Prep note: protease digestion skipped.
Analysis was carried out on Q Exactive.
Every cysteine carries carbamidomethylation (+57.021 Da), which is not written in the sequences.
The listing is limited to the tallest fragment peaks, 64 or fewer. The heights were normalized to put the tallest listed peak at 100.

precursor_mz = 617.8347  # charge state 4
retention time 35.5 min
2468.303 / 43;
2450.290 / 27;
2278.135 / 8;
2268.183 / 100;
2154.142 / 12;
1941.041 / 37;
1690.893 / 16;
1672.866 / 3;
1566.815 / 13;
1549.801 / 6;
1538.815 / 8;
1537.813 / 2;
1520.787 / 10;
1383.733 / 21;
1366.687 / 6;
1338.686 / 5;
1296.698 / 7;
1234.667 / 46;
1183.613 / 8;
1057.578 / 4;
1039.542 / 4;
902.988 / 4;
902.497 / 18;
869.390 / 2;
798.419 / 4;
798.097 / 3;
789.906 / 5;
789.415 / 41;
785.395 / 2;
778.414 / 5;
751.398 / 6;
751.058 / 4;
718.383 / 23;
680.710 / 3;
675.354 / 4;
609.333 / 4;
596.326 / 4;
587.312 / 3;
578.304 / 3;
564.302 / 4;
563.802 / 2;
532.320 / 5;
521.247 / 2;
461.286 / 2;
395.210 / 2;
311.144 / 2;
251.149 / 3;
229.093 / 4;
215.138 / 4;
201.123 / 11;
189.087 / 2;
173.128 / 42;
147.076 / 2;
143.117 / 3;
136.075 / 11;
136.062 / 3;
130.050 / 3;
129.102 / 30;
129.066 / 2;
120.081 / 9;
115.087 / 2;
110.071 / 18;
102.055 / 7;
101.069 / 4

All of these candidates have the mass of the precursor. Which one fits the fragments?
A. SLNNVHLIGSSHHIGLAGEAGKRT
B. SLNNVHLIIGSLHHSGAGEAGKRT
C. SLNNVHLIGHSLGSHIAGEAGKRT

Choice C (SLNNVHLIGHSLGSHIAGEAGKRT).

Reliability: 0.99
Peak identities:
internal AG-28 101.069
y1-18 102.055
Imm-H 110.071
internal AG 129.066
a2 173.128
b2 201.123
internal NN 229.093
internal HL 251.149
y8^2+ 395.210
y4 461.286
y5 532.320
y11^2+ 563.802
y17^3+ 564.302
b11-17^2+ 578.304
y20^3+ 680.710
y7 718.383
b7 778.414
y8 789.415
y9 902.497
y12 1183.613
y13 1296.698
y14-17 1366.687
y14 1383.733
y15 1520.787
a15 1538.815
b15-17 1549.801
b15 1566.815
y17-18 1672.866
y17 1690.893
y19 1941.041
y21 2154.142
y22 2268.183
precursor 2468.303